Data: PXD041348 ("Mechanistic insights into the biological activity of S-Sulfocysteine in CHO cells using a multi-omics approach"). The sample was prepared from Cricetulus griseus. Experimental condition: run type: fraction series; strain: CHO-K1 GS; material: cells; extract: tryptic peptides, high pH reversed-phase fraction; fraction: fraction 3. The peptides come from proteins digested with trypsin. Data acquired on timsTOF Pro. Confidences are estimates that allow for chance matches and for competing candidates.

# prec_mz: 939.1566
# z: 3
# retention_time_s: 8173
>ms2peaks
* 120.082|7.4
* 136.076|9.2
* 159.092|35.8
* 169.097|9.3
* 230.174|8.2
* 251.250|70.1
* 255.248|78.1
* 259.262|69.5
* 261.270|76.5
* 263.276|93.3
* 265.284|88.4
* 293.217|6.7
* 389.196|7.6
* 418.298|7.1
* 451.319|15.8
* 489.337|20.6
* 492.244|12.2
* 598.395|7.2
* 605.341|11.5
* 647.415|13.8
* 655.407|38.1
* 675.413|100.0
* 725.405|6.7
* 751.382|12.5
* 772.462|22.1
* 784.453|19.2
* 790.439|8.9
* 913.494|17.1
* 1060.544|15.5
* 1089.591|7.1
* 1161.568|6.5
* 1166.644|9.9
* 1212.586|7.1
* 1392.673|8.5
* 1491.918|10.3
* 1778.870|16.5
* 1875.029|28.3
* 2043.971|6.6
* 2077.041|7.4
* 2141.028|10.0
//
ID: [TMTpro]-IAWPPPAELGSSGSTM[Oxidation]EEGFK[TMTpro]
ID confidence: near certain
Next best: n/a
Formula: C114[13C]14H197N25[15N]4O39S | Calculated monoisotopic mass: 2814.4395 Da | Intensity explained: 39% | Bonds covered: 14 of 20 | Protein: LIM domain and actin binding 1 (Lima1, G3HX69) | Protein positions: 530-550 | Organism: Cricetulus griseus | Measured neutral mass: 2814.448 Da | Stretches of unproven order: P5-A7, L9-S11, S12-S14
Ion assignments: Imm-F 120.082, Imm-W 159.092, b(1) 418.298, y(1) 451.319, b(2) 489.337, internal-PPPAE 492.244, y(2) 598.395, a(3) 647.415, y(3) 655.407, b(3) 675.413, b(4) 772.462, y(4) 784.453, y(5) 913.494, y(6) 1060.544, y(7) 1161.568, b(8) 1166.644, y(10) 1392.673, y(14) 1778.870, y(17) 2043.971, y(18)-CH4SO 2077.041, y(18) 2141.028